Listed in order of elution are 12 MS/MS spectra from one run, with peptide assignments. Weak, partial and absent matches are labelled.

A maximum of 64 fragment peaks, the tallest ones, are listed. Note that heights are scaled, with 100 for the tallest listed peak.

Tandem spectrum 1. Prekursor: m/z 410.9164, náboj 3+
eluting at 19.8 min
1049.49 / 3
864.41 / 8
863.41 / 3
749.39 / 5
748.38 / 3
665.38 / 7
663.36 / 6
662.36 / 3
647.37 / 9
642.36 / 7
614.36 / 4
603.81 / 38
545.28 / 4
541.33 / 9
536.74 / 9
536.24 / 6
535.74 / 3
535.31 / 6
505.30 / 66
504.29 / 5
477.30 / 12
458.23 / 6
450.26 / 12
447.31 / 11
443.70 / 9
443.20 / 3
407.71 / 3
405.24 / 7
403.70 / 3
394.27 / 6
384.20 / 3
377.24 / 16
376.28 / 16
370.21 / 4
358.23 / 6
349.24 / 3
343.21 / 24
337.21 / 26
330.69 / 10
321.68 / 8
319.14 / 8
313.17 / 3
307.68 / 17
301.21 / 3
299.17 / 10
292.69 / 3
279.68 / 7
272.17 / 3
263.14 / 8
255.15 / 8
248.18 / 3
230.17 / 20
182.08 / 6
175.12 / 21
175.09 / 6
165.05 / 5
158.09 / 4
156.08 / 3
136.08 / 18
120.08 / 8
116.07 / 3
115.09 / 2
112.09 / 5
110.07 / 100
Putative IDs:
  [TMT6plex]-VFGNHAK[TMT6plex], 45%
Matched peaks: 110.07 immonium H | 120.08 immonium F | 230.17 whole tag | 292.69 y3²⁺ | 319.14 internal-FGN | 376.28 y1 | 384.20 b5-NH3²⁺ | 405.24 parent-NH3³⁺ | 447.31 y2 | 647.37 b4

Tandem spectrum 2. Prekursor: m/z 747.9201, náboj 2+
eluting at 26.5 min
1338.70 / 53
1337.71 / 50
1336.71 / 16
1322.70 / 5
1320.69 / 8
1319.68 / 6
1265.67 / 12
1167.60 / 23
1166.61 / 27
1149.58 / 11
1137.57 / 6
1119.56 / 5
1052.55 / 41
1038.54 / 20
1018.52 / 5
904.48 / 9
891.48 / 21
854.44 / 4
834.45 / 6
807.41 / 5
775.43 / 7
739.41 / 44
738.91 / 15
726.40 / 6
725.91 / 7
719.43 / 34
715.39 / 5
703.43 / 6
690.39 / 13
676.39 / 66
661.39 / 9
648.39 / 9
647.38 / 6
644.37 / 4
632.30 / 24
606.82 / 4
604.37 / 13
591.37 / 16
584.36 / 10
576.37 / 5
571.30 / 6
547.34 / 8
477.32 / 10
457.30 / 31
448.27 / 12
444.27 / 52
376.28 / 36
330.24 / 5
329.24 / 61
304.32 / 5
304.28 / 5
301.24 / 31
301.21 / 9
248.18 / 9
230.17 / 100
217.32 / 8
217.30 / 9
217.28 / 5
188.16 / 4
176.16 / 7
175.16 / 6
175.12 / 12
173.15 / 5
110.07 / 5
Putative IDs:
  [TMT6plex]-VQFGNENTK[TMT6plex], 99%
Intensity explained: 45%
Stretches of unproven order: none
Matched peaks: 230.17 whole tag | 301.24 a1 | 329.24 b1 | 376.28 y1 | 457.30 b2 | 477.32 y2 | 576.37 a3 | 591.37 y3 | 604.37 b3 | 644.37 b4-NH3 | 661.39 b4 | 738.91 parent-H2O²⁺ | 739.41 parent-NH3²⁺ | 775.43 b5 | 834.45 y5 | 891.48 y6 | 904.48 b6 | 1018.52 b7 | 1038.54 y7 | 1119.56 b8 | 1149.58 y8-NH3 | 1166.61 y8

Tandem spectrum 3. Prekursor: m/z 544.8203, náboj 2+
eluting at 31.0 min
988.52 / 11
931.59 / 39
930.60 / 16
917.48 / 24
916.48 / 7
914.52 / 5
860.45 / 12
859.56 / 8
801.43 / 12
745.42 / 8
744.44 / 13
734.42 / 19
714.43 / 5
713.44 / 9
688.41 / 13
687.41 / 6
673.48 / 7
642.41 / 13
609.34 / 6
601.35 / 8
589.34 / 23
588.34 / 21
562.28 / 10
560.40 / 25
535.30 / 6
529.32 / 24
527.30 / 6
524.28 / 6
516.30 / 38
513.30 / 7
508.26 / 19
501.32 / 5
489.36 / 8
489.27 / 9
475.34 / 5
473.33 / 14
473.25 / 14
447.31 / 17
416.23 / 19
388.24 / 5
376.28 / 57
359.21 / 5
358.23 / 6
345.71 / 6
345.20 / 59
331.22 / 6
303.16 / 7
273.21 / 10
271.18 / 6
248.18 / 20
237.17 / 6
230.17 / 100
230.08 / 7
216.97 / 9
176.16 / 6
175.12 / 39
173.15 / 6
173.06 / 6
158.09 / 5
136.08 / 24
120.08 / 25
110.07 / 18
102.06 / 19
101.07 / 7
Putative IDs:
  [TMT6plex]-DYPPVLR, 85%
Intensity explained: 29%
Source protein: SPT6 homolog, histone chaperone and transcription elongation factor (Supt6h, F1LR36)
Stretches of unproven order: P3-V5
Matched peaks: 136.08 immonium Y | 158.09 y1-NH3 | 175.12 y1 | 230.17 whole tag | 271.18 y2-NH3 | 345.20 b1 | 508.26 b2 | 744.44 y6 | 801.43 b5 | 914.52 b6

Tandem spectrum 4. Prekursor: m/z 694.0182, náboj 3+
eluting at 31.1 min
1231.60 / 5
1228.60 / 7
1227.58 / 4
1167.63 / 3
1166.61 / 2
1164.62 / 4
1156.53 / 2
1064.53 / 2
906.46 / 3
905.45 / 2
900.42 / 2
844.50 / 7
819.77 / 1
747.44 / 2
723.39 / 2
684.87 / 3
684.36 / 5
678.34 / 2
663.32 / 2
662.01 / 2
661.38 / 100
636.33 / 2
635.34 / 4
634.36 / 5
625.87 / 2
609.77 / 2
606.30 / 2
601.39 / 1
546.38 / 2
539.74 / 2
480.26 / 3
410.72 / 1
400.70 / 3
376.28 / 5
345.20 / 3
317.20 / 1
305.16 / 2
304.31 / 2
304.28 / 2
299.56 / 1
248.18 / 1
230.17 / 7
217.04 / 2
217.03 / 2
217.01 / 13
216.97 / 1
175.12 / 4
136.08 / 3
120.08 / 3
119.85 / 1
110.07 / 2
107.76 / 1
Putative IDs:
  [TMT6plex]-DNFHGYDGTPIEEK[TMT6plex], 99%
Intensity explained: 19%
Source protein: Protein SPT2 homolog (Spty2d1, A0A8I6AF29)
Stretches of unproven order: N2-F3, H4-G5, Y6-D7, G8-T9
Matched peaks: 110.07 immonium H | 120.08 immonium F | 136.08 immonium Y | 230.17 whole tag | 317.20 a1 | 345.20 b1 | 376.28 y1 | 400.70 b5²⁺ | 539.74 b7²⁺ | 606.30 b3 | 609.77 b9-H2O²⁺ | 634.36 y3 | 747.44 y4 | 844.50 y5

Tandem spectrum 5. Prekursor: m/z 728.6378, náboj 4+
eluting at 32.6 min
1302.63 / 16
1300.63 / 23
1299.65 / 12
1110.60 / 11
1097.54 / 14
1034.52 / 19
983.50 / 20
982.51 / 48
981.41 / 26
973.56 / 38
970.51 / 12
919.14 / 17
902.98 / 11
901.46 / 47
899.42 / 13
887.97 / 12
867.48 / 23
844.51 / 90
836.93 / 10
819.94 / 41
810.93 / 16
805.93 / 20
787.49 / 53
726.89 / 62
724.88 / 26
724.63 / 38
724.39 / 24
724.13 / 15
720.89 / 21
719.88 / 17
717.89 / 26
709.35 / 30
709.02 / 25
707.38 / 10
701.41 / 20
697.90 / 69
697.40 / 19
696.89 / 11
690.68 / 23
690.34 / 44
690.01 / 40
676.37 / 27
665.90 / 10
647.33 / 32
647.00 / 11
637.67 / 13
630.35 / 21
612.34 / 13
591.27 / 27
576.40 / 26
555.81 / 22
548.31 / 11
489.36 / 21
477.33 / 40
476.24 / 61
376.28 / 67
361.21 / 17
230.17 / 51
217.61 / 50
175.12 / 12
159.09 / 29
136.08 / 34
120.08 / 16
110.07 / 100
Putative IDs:
  [TMT6plex]-SK[TMT6plex]EEYQQTWYHEGPNSLK[TMT6plex], 99%
Intensity explained: 50%
Source protein: U4/U6 small nuclear ribonucleoprotein Prp4 (Prpf4, D4A7J8)
Stretches of unproven order: S1-Y5, P14-N15
Matched peaks: 110.07 immonium H | 136.08 immonium Y | 159.09 immonium W | 230.17 whole tag | 376.28 y1 | 489.36 y2 | 548.31 b5²⁺ | 555.81 y8²⁺ | 576.40 y3 | 612.34 b6²⁺ | 647.00 b11³⁺ | 676.37 b7²⁺ | 690.01 b12³⁺ | 709.02 b13³⁺ | 717.89 b8-H2O²⁺ | 724.13 parent-H2O⁴⁺ | 724.39 parent-NH3⁴⁺ | 726.89 b8²⁺ | 787.49 y5 | 810.93 b9-H2O²⁺ | 819.94 b9²⁺ | 844.51 y6 | 901.46 b10²⁺ | 973.56 y7 | 1034.52 b12²⁺ | 1110.60 y8

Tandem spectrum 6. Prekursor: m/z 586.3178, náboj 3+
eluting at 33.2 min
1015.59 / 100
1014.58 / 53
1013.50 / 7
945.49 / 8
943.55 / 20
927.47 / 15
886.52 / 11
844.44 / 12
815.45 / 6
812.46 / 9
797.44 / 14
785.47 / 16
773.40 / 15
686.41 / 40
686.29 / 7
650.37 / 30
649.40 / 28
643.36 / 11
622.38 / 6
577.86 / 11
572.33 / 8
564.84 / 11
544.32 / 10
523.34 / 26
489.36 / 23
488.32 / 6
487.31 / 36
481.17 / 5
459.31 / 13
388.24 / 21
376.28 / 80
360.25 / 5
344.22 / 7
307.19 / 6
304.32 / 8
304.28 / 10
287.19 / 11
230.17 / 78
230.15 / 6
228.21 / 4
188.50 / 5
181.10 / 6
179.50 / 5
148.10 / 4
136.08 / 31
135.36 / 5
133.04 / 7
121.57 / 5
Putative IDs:
  [TMT6plex]-NISNDATYC[Carbamidomethyl]IK[TMT6plex], 99%
Intensity explained: 37%
Source protein: Endoribonuclease LACTB2 (Lactb2, Q561R9)
Stretches of unproven order: I2-S3, N4-D5
Matched peaks: 133.04 immonium C(cam) | 136.08 immonium Y | 230.17 whole tag | 344.22 b1 | 376.28 y1 | 489.36 y2 | 544.32 b3 | 649.40 y3 | 773.40 b5 | 812.46 y4 | 844.44 b6 | 927.47 b7-H2O | 945.49 b7

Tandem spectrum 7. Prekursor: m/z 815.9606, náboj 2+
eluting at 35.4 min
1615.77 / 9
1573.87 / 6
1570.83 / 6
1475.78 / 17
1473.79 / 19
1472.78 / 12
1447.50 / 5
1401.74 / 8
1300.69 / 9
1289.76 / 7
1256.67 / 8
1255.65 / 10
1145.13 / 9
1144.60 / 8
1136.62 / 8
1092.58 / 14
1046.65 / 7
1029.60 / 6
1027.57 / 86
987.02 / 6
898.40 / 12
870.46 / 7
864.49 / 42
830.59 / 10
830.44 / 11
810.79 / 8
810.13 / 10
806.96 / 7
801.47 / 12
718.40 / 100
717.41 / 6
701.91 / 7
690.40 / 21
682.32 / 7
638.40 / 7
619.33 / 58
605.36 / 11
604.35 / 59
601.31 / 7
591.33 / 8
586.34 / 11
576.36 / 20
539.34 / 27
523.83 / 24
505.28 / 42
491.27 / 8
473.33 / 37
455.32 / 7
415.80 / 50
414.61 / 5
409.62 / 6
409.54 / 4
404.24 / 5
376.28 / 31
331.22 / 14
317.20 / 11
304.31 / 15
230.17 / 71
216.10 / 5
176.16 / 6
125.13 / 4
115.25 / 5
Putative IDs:
  [TMT6plex]-TSSVPEYVYK[TMT6plex], 99%
Intensity explained: 40%
Source protein: Plakophilin-2 (Pkp2, F1M7L9)
Stretches of unproven order: P5-E6
Matched peaks: 230.17 whole tag | 331.22 b1 | 376.28 y1 | 505.28 b3 | 539.34 y2 | 576.36 a4 | 586.34 b4-H2O | 604.35 b4 | 638.40 y3 | 801.47 y4 | 806.96 parent-H2O²⁺ | 830.44 b6 | 1027.57 y6 | 1092.58 b8 | 1255.65 b9 | 1300.69 y9
Another precursor seems to contribute: [TMT6plex]-SSSQVPPMLQDTDK[TMT6plex]PK[TMT6plex], 3+, precursor 815.80. Ions: 404.24 b2 | 473.33 y2 | 491.27 b3 | 619.33 b4 | 718.40 b5 | 830.59 y3

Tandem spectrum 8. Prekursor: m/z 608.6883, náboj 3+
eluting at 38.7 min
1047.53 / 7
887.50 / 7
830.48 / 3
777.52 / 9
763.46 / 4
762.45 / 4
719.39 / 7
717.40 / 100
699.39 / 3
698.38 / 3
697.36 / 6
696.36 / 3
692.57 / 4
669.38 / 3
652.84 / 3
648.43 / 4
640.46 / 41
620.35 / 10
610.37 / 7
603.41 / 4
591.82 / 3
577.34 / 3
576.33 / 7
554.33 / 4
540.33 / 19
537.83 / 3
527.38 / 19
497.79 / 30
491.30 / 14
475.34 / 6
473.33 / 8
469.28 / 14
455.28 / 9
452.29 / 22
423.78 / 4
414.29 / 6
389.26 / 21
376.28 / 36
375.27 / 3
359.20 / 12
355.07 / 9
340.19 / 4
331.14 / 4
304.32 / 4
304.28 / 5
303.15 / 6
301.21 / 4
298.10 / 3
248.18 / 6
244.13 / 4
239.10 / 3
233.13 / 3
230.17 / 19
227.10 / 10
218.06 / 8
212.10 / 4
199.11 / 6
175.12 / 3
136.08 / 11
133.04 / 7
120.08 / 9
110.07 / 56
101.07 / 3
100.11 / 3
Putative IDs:
  [TMT6plex]-AILLHC[Carbamidomethyl]GIPEDK[TMT6plex], 99%
Intensity explained: 69%
Source protein: eIF-2-alpha kinase GCN2 (Eif2ak4, D4A7V9)
Stretches of unproven order: none
Matched peaks: 110.07 immonium H | 133.04 immonium C(cam) | 199.11 internal-PE-CO | 218.06 internal-C[Carbamidomethyl]G | 227.10 internal-PE | 230.17 whole tag | 298.10 internal-HC[Carbamidomethyl] | 301.21 b1 | 331.14 internal-C[Carbamidomethyl]GI | 359.20 y4²⁺ | 376.28 y1 | 389.26 b5²⁺ | 414.29 b2 | 469.28 b6²⁺ | 491.30 y2 | 497.79 b7²⁺ | 527.38 b3 | 554.33 b8²⁺ | 620.35 y3 | 640.46 b4 | 697.36 y10-NH3²⁺ | 699.39 y4-H2O | 717.40 y4 | 777.52 b5 | 830.48 y5 | 887.50 y6 | 1047.53 y7

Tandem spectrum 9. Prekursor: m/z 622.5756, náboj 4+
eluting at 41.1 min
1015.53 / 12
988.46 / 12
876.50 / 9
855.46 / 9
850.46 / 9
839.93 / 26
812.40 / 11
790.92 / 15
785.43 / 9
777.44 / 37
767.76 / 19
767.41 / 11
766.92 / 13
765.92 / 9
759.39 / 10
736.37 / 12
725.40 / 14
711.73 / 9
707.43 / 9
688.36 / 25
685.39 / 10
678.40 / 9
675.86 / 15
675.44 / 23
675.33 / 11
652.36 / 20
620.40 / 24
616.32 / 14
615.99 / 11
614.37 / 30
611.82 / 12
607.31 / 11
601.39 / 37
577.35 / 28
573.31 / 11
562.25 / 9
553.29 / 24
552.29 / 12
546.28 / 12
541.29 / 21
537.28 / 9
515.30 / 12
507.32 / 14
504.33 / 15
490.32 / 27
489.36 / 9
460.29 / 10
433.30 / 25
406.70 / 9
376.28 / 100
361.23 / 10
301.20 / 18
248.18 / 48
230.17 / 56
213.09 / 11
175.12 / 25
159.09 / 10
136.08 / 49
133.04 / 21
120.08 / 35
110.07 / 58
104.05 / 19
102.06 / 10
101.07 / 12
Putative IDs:
  [TMT6plex]-DC[Carbamidomethyl]GIPLSHLQVDGGMTSNK[TMT6plex], 99%
Intensity explained: 35%
Source protein: Glycerol kinase (Gk, Q63060)
Stretches of unproven order: D1-G3, P5-L9, D12-G14
Matched peaks: 101.07 immonium Q | 104.05 immonium M | 110.07 immonium H | 133.04 immonium C(cam) | 230.17 whole tag | 376.28 y1 | 490.32 y2 | 546.28 b8-H2O²⁺ | 562.25 b3 | 577.35 y3 | 611.82 b9²⁺ | 675.33 b4 | 675.86 b10²⁺ | 678.40 y4 | 725.40 b11²⁺ | 839.93 b14²⁺
Another precursor seems to contribute: [TMT6plex]-LGDVYVNDAFGTAHR, 3+, precursor 621.99. Ions: 175.12 y1 | 515.30 b3 | 541.29 y5 | 614.37 b4 | 688.36 y6 | 759.39 y7 | 777.44 b5 | 876.50 b6 | 988.46 y9

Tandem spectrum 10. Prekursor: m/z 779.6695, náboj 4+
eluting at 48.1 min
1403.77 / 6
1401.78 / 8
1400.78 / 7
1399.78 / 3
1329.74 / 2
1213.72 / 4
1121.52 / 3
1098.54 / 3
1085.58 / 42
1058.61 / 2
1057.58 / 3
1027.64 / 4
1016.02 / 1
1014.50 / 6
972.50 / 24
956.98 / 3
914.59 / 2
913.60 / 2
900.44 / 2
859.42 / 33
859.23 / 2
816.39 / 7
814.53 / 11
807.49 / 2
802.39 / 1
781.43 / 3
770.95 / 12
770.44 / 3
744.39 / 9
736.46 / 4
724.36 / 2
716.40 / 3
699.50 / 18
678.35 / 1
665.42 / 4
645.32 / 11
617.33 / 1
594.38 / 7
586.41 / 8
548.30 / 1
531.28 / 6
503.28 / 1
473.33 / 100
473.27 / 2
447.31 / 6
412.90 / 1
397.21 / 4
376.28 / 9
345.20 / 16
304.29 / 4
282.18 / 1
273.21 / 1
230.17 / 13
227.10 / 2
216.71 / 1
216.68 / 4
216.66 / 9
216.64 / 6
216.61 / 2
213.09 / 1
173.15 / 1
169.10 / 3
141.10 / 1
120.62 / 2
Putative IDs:
  [TMT6plex]-DYTRPDLPSGDGQPALDPAIAAAFAK[TMT6plex], 90%
Intensity explained: 17%
Source protein: Polypyrimidine tract-binding protein 2 (Ptbp2, Q66H20)
Stretches of unproven order: Y2-Q13, P14-A15, P18-A19
Matched peaks: 230.17 whole tag | 345.20 b1 | 376.28 y1 | 447.31 y2 | 594.38 y3 | 665.42 y4 | 736.46 y5 | 807.49 y6 | 816.39 b13²⁺ | 900.44 b15²⁺ | 956.98 b16²⁺ | 1014.50 b17²⁺ | 1098.54 b19²⁺
Another precursor seems to contribute: [TMT6plex]-DWNVDLIPK[TMT6plex], 2+, precursor 779.46. Ions: 473.33 y2 | 531.28 b2 | 586.41 y3 | 645.32 b3 | 699.50 y4 | 744.39 b4 | 814.53 y5 | 859.42 b5 | 913.60 y6 | 972.50 b6 | 1027.64 y7 | 1085.58 b7 | 1213.72 y8

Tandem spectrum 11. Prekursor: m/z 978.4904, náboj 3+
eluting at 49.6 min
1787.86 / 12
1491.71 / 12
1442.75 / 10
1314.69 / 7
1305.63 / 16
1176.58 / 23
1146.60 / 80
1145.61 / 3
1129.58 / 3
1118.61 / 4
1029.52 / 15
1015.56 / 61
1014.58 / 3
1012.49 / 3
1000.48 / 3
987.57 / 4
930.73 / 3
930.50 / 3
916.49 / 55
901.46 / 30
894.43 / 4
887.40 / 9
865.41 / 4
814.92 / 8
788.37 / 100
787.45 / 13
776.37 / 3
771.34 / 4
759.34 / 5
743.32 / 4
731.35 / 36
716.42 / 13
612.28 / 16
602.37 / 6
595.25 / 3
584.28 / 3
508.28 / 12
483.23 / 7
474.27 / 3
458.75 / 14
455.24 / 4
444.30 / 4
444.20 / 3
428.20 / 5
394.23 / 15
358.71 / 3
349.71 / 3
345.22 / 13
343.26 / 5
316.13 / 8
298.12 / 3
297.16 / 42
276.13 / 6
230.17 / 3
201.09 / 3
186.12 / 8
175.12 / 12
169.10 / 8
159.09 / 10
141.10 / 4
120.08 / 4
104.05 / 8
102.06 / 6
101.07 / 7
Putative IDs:
  [TMT6plex]-ITGTNAEVMPAQWEFQIGPC[Carbamidomethyl]EGIR, 99%
Intensity explained: 86%
Source protein: Glutamine synthetase (Glul, P09606)
Stretches of unproven order: G3-T4, P10-A11, P19-C20, G22-I23
Matched peaks: 101.07 immonium Q | 102.06 immonium E | 104.05 immonium M | 120.08 immonium F | 141.10 internal-PA-CO | 159.09 immonium W | 169.10 internal-PA | 175.12 y1 | 201.09 internal-AE | 230.17 whole tag | 276.13 internal-FQ | 297.16 internal-PAQ | 298.12 internal-WE-H2O | 316.13 internal-WE | 343.26 b1 | 345.22 y3 | 428.20 internal-MPAQ | 444.30 b2 | 474.27 y4 | 483.23 internal-PAQW | 602.37 b4 | 612.28 internal-PAQWE | 716.42 b5 | 731.35 y6 | 771.34 y7-NH3 | 787.45 b6 | 788.37 y7 | 894.43 y15²⁺ | 901.46 y8 | 916.49 b7 | 987.57 a8 | 1000.48 y17-H2O²⁺ | 1012.49 y9-NH3 | 1015.56 b8 | 1029.52 y9 | 1118.61 a9 | 1129.58 b9-NH3 | 1146.60 b9 | 1176.58 y10 | 1305.63 y11 | 1314.69 b11 | 1442.75 b12 | 1491.71 y12 | 1787.86 y15

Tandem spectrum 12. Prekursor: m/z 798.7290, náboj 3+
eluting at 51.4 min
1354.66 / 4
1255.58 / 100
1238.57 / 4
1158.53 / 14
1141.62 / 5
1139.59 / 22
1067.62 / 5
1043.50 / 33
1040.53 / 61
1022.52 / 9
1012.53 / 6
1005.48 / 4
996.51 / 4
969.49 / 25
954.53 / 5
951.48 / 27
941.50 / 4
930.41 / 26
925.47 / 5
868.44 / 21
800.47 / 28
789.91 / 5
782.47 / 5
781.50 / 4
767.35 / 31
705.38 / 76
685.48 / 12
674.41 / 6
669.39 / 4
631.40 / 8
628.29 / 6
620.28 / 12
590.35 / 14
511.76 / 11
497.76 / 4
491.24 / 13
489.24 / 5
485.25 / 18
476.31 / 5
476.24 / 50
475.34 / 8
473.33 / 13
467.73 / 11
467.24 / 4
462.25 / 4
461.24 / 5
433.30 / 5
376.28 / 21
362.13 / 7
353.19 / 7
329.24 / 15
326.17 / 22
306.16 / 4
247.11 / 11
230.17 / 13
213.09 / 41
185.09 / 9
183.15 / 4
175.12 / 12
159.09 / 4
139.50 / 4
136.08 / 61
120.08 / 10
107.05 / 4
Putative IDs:
  [TMT6plex]-VFNDYTAVPDLYFENAMR, 99%
Intensity explained: 70%
Source protein: Endothelin-converting enzyme 1 (Ece1, P42893)
Stretches of unproven order: N15-A16
Matched peaks: 120.08 immonium F | 136.08 immonium Y | 175.12 y1 | 185.09 internal-PD-CO | 213.09 internal-PD | 230.17 whole tag | 306.16 y2 | 326.17 internal-PDL | 329.24 b1 | 476.31 b2 | 489.24 internal-PDLY | 491.24 y4 | 590.35 b3 | 620.28 y5 | 628.29 y10²⁺ | 705.38 b4 | 767.35 y6 | 868.44 b5 | 930.41 y7 | 941.50 a6 | 951.48 b6-H2O | 969.49 b6 | 1012.53 a7 | 1022.52 b7-H2O | 1040.53 b7 | 1043.50 y8 | 1139.59 b8 | 1158.53 y9 | 1255.58 y10 | 1354.66 y11

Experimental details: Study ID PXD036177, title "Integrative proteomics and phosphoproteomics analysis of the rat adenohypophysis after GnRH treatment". The biological material was derived from Rattus norvegicus. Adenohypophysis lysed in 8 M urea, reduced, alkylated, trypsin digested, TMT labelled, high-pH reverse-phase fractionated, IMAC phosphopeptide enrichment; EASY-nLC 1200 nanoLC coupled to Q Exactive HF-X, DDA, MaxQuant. Experimental condition: material: adenohypophysis; multiplexed conditions: negative control and GnRH (gonadorelin) treated. The digesting enzyme was trypsin. The spectra were recorded with HCD fragmentation.